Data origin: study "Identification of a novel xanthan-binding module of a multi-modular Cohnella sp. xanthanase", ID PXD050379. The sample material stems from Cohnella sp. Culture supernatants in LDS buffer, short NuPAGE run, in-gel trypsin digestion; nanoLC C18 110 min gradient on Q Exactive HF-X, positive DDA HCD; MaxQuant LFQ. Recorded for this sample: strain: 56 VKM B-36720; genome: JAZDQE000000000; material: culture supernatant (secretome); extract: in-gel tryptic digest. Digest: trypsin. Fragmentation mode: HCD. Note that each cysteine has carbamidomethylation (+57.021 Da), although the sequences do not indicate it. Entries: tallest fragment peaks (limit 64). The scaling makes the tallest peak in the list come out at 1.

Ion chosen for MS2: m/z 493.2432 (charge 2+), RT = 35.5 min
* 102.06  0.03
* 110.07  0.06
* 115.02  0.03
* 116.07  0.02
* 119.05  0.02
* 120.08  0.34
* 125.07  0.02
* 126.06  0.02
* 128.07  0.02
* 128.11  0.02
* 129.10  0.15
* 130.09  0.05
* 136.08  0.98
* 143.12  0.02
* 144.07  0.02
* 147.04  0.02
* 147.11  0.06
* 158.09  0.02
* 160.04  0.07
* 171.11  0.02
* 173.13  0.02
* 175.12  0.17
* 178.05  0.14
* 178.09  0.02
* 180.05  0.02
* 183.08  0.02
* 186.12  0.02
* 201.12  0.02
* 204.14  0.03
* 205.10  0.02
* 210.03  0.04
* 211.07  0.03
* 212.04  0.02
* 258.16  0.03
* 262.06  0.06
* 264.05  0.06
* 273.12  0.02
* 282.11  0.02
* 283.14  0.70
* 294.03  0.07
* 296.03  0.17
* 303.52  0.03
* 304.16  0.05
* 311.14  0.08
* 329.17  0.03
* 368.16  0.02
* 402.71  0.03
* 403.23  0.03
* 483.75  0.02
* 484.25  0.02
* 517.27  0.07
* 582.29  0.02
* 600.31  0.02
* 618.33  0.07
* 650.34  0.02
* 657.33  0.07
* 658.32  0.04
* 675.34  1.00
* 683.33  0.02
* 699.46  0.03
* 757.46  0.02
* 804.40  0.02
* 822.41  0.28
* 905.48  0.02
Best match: YFGTNVER
Confidence: very high
PTMs: none
Theoretical neutral mass: 984.4665 Da
Explained intensity: 72%
Cleavages seen: 7 of 7
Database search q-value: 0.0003
Order taken from the database: none
Annotation:
y6 675.34
immonium Y 136.08
a2 283.14
immonium F 120.08
y7 822.41
y1 175.12
b2 311.14
y6-H2O 657.33
y5 618.33
y4 517.27
y2 304.16
y6-NH3 658.32
immonium E 102.06
y3 403.23
y7-H2O++ 402.71
y6-H2O++ 329.17
y7-H2O 804.40
y5-H2O 600.31
b3 368.16
y1-NH3 158.09
internal GTN 273.12
internal FG 205.10